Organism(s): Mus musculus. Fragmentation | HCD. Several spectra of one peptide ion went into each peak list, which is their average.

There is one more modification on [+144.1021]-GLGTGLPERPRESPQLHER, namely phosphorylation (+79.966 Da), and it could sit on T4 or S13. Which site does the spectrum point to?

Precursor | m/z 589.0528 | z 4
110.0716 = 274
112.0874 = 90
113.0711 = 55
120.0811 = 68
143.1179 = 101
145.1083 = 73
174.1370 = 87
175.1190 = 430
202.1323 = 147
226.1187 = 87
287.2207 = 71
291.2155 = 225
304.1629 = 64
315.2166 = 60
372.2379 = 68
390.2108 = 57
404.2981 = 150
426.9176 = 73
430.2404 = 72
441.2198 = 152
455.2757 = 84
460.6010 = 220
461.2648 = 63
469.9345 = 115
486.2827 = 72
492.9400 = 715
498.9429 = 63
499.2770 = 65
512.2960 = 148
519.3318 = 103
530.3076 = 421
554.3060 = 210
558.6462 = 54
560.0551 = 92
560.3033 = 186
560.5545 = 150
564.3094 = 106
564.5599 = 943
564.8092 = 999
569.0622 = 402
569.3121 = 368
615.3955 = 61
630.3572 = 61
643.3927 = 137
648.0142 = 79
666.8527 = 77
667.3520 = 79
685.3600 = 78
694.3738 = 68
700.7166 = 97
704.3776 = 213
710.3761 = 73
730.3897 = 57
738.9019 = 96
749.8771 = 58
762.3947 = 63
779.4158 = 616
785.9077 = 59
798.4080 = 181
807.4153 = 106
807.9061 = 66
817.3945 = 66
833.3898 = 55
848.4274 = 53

The observation of b12^3 at 469.9345, b5 at 530.3076 and b6 at 643.3927 is consistent with S13 and inconsistent with T4. The position is S13, as in [+144.1021]-GLGTGLPERPRES[+79.9663]PQLHER.

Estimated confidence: secure
Assigned peaks:
Imm-H 110.07
Imm-R-17 112.09
whole tag 145.11
a1 174.14
y1 175.12
b1 202.13
int PQ 226.12
a2 287.22
y2 304.16
b2 315.22
b3 372.24
y6^2 390.21
b11^3 426.92
y3 441.22
b4-18 455.28
b12^3 469.93
b5-18 512.30
b5 530.31
y4 554.31
parent-98^4 564.56
parent-98^4 isotope 564.81
a6 615.40
b6 643.39
b13-98^2 738.90
y6-17 762.39
y6 779.42
y7-98 848.43